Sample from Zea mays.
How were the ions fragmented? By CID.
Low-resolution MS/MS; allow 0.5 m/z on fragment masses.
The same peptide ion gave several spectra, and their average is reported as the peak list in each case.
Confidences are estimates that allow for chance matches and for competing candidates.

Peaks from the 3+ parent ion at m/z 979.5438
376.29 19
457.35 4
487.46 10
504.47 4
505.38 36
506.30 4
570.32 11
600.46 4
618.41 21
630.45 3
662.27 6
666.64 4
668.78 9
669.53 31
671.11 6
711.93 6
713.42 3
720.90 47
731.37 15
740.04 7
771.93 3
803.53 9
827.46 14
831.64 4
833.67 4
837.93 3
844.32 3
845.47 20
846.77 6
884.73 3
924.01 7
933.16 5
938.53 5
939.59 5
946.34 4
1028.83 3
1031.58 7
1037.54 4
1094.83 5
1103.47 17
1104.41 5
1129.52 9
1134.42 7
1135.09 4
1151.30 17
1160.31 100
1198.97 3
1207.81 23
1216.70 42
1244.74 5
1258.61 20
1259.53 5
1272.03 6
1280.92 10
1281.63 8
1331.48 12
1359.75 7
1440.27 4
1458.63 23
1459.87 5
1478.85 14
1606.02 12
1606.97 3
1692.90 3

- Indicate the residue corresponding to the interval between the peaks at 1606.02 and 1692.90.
  The observed gap, 86.88, agrees with the residue mass of serine (S), 87.03.

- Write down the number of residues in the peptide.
  The peptide has 25 residues.

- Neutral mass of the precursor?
  2935.610 Da, the result of (m/z minus 1.00728) times 3.

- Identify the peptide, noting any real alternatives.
  [TMT6plex]-AGVLVGTGM[Oxidation]GGLTVFSDGVQNLIEK[TMT6plex] 0.99

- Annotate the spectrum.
  376.29 = y1; 457.35 = b3; 487.46 = y6 2+; 505.38 = y2; 506.30 = y2 isotope; 570.32 = b4; 600.46 = y3-H2O; 618.41 = y3; 669.53 = b5; 713.42 = y4-H2O; 720.90 = b14-H2O 2+; 731.37 = y4; 740.04 = y11 2+; 803.53 = b15 2+; 827.46 = b7; 837.93 = b16-H2O 2+; 845.47 = y5; 924.01 = b18-H2O 2+; 933.16 = b18 2+; 1031.58 = b9; 1037.54 = b20-H2O 2+; 1103.47 = b21 2+; 1129.52 = y8; 1134.42 = y20 2+; 1151.30 = b22-H2O 2+; 1160.31 = b22 2+; 1207.81 = b23-H2O 2+; 1216.70 = b23 2+; 1244.74 = y9; 1258.61 = b12; 1259.53 = b12 isotope; 1280.92 = b24 2+ or y23-H2O 2+; 1331.48 = y10; 1359.75 = b13; 1458.63 = b14; 1478.85 = y11; 1606.02 = b15; 1606.97 = b15 isotope; 1692.90 = b16

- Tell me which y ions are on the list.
  y1, y2, y3, y4, y5, y6, y8, y9, y10, y11 and y20.

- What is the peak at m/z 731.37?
  The peak at m/z 731.37 is y4: the last 4 residues (LIEK), charge 1+.

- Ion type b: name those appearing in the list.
  b3, b4, b5, b7, b9, b12, b13, b14, b15, b16, b18, b21, b22 and b23.